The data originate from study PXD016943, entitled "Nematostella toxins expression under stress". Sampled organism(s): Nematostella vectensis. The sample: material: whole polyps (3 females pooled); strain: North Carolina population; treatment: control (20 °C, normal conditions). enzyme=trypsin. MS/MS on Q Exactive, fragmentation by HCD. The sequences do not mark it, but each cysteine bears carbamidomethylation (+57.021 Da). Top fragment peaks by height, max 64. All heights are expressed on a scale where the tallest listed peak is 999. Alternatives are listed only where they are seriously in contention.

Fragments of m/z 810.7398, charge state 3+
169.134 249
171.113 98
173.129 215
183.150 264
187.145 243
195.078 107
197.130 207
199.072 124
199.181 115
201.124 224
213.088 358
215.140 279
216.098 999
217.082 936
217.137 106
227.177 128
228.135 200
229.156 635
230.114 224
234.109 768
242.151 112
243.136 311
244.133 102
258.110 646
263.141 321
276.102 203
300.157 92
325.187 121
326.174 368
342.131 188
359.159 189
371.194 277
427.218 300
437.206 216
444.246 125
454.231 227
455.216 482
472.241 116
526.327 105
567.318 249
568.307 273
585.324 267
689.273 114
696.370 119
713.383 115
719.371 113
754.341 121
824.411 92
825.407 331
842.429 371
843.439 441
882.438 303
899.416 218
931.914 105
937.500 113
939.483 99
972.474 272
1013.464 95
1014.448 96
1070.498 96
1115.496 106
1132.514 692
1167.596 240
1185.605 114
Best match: QETLLQELETICEGARDPINT
Confidence: confident, 99%
Precursor mass error: +9.5 ppm | Matched intensity: 72% | Backbone bonds with an ion: 12 of 20 | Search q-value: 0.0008 | Taxon: Nematostella vectensis | Observed mass: 2429.198 Da
Interpreted peaks: 187.145 is internal TL-CO, 197.130 is internal TL-H2O, 199.181 is internal LL-CO, 213.088 is internal DP, 215.140 is internal TL, 216.098 is y2-H2O, 217.082 is y2-NH3, 227.177 is internal LL, 228.135 is internal IN, 230.114 is a2, 234.109 is y2, 242.151 is internal LQ, 243.136 is internal EL, 258.110 is b2, 325.187 is internal PIN, 326.174 is internal DPI, 342.131 is b3-NH3, 359.159 is b3, 371.194 is internal LQE, 427.218 is y4-NH3, 444.246 is y4, 454.231 is b4-H2O, 455.216 is b4-NH3, 472.241 is b4, 567.318 is b5-H2O, 568.307 is b5-NH3, 585.324 is b5, 713.383 is b6, 824.411 is b7-H2O, 825.407 is b7-NH3, 842.429 is b7, 843.439 is y8, 937.500 is b8-H2O, 972.474 is y9, 1115.496 is y10-NH3, 1132.514 is y10, 1167.596 is b10-H2O, 1185.605 is b10